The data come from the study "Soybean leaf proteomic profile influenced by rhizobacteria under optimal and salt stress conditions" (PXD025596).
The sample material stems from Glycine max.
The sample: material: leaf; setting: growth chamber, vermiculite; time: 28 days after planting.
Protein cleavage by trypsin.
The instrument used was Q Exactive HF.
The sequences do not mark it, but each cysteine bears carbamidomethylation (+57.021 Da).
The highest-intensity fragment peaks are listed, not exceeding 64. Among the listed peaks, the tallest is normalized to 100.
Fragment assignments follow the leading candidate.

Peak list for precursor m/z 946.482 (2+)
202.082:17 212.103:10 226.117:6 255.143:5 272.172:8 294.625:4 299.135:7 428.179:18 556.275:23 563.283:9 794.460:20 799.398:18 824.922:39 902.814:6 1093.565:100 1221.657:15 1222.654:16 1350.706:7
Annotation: 202.082 internal NS, 212.103 internal PN, 226.117 b2-H2O, 255.143 y2-NH3, 272.172 y2, 299.135 internal PNS, 428.179 internal PNSE, 556.275 internal PNSEK, 794.460 y6, 799.398 b7, 824.922 y14++, 1093.565 y9, 1221.657 y10, 1222.654 y10 isotope, 1350.706 y11
Candidate sequences: {"KDPNSEKPSDFVYLPR": 0.90}
Mods: none; Formula: C85H130N22O27; Matched intensity: 94%; Cleavages seen: 6 of 15; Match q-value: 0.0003; Measured neutral mass: 1890.949 Da; Stretches of unproven order: K1-D2, P3-S5, P8-D10, F11-L14, P15-R16